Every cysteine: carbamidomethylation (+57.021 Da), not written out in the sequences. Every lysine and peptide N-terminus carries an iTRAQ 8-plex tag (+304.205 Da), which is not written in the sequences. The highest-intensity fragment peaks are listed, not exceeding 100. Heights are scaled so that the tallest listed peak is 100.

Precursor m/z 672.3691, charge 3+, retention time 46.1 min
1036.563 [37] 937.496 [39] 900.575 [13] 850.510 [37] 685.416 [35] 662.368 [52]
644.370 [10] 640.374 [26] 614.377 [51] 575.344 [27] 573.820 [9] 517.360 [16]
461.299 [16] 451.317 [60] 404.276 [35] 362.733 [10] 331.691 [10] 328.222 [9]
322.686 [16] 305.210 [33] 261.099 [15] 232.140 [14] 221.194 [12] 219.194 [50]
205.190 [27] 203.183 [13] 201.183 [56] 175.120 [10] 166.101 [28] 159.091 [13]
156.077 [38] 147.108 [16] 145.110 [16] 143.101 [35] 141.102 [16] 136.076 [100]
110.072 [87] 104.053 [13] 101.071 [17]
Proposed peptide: GVNSFQVYMAYK
ID confidence: 99%
Chemical formula: C79[13C]14H143N21[15N]2O24S
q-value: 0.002
Measured neutral mass: 2014.085 Da
Peaks accounted for: 101.071 (immonium Q), 104.053 (immonium M), 136.076 (immonium Y), 305.210 (tag ion), 451.317 (y1), 461.299 (b2), 575.344 (b3), 614.377 (y2), 644.370 (b4-18), 662.368 (b4), 685.416 (y3), 937.496 (b6), 1036.563 (b7)

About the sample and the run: The proteins had been digested by trypsin. Note that the instrument was Q Exactive.